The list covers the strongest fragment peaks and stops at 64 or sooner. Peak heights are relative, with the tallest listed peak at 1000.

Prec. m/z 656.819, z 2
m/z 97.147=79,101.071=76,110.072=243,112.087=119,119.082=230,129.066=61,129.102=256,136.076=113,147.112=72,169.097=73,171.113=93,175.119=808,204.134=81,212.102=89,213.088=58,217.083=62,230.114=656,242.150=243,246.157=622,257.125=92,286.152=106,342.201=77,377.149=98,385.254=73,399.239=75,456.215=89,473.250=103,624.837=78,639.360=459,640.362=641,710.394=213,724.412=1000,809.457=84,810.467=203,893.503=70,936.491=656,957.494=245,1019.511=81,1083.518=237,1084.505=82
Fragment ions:
175.119  y1 +R
385.254  y3 +PI
724.412  y6 +PQN
936.491  y8 +PD
1083.518  y9 +M[+15.9949]
230.114  b2 +TQ
377.149  b3 +M[+15.9949]
212.102  b2-H2O
213.088  b2-NH3
101.071  imm(Q)
112.087  imm(R-NH3)
Shortlist:
1) TQM[+15.9949]PDPQNPIR - firm, 99%
Modified residues: oxidation on M3 | Monoisotopic mass: 1311.6241 Da | Explained intensity: 44% | Backbone bonds with an ion: 5 of 10 | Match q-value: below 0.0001 | From protein: Porphobilinogen deaminase (hemC, A1B853) | Position in protein: 2-12 | Organism: Paracoccus denitrificans | Measured neutral mass: 1311.623 Da | Order not shown by the fragments: T1-Q2, P4-D5, P6-N8, P9-I10

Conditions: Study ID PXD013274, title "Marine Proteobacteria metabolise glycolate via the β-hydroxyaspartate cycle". The sample was prepared from Paracoccus denitrificans PD1222. The peptides result from digestion with trypsin. Instrument: Q Exactive.